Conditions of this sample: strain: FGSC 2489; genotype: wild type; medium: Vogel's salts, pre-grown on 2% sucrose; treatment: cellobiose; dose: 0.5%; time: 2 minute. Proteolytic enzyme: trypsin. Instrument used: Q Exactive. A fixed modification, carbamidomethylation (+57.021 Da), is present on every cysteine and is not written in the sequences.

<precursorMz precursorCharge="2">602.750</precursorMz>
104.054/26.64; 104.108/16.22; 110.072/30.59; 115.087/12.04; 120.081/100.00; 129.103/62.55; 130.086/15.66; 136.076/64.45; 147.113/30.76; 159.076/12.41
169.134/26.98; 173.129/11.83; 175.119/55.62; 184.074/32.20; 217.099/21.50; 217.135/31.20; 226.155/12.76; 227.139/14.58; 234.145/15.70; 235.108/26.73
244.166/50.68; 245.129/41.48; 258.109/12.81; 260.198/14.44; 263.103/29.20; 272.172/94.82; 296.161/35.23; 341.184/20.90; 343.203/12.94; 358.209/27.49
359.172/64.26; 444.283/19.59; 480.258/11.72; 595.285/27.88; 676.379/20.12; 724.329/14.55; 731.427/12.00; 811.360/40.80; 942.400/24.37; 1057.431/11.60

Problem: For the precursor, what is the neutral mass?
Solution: Multiplying (m/z − 1.00728) by 2 gives a neutral mass of 1203.485 Da.

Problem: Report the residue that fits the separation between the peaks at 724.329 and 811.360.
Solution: Here the gap is 87.031, a match for serine (S) with its residue mass of 87.032.

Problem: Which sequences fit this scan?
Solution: FDMSEYQER
Match confidence: 99%

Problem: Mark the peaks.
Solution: imm. M (104.054); imm. F (120.081); imm. Y (136.076); y1 (175.119); a2 (235.108); b2 (263.103); y4 (595.285); y5 (724.329); y6 (811.360); y7 (942.400); y8 (1057.431)

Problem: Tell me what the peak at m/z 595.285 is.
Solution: Ion: y4. m/z: 595.285. Corresponds to the last 4 residues (YQER), charge 1+.

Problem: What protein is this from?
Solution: Heat shock protein hsp98 (hsp98, P31540), residues 662 to 670.

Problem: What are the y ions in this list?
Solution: y1, y4, y5, y6, y7 and y8.

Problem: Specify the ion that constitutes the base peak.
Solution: The ion imm. F gives the peak at m/z 120.081; it corresponds to the immonium ion of phenylalanine.